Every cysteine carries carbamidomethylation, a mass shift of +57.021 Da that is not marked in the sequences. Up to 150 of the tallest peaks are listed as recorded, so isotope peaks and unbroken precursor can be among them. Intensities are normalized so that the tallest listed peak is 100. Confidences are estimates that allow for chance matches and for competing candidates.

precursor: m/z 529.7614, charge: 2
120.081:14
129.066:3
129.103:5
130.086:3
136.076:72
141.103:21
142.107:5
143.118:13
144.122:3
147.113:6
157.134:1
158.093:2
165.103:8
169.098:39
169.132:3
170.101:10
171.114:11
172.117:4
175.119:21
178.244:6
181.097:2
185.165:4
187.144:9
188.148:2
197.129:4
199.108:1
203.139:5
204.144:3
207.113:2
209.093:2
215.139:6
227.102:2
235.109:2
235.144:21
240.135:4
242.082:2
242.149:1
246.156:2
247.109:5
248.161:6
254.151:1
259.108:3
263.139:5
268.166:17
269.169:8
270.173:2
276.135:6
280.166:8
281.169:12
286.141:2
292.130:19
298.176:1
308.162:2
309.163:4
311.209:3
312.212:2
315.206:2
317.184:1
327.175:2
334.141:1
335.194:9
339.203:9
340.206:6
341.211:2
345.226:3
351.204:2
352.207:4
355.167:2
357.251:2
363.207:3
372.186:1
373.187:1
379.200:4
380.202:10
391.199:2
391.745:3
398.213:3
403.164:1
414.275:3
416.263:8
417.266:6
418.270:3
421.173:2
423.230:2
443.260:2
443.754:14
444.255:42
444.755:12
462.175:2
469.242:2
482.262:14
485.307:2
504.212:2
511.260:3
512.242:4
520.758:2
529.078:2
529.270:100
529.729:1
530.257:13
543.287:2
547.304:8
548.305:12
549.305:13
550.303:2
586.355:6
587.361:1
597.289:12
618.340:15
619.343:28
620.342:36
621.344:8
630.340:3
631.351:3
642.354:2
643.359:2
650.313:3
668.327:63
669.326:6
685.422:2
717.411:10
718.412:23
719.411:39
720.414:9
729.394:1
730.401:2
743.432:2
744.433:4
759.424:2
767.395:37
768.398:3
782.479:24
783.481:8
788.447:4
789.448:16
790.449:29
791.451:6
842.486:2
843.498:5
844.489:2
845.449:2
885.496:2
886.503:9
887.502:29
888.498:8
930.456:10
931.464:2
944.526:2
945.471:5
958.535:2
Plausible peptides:
1. GAYVADFSTK: 99%
Molecular formula: C48H71N11O16
Precursor mass error: +0.2 ppm
Bond coverage: 8 of 9
Neutral mass: 1057.508 Da
Residues whose order the peaks leave open: G1-A2
Assignments: 147.113 (y1) | 248.161 (y2) | 335.194 (y3) | 482.262 (y4) | 597.289 (y5) | 668.327 (y6) | 767.395 (y7) | 930.456 (y8) | 129.066 (b2) | 292.130 (b3) | 391.199 (b4) | 129.103 (y1-H2O) | 130.086 (y1-NH3) | 317.184 (y3-H2O) | 650.313 (y6-H2O) | 373.187 (b4-H2O) | 520.758 (parent-H2O++) | 286.141 (int VAD) | 334.141 (int ADF) | 421.173 (int ADFS) | 120.081 (F immonium) | 136.076 (Y immonium) | 669.326 (y6 iso1) | 768.398 (y7 iso1) | 931.464 (y8 iso1)
Another precursor seems to contribute: VAPAVAMAVAR/2 at m/z 528.30, with 171.114 (b2) | 175.119 (y1) | 246.156 (y2) | 268.166 (b3) | 339.203 (b4) | 345.226 (y3) | 416.263 (y4) | 547.304 (y5) | 618.340 (y6) | 717.411 (y7) | 788.447 (y8) | 885.496 (y9)

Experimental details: Sampled organism(s): Moorella thermoacetica ATCC 39073. Sample conditions: strain: ATCC 39073. The protein sample was treated with trypsin for digestion. Acquired on Orbitrap Fusion Lumos with HCD.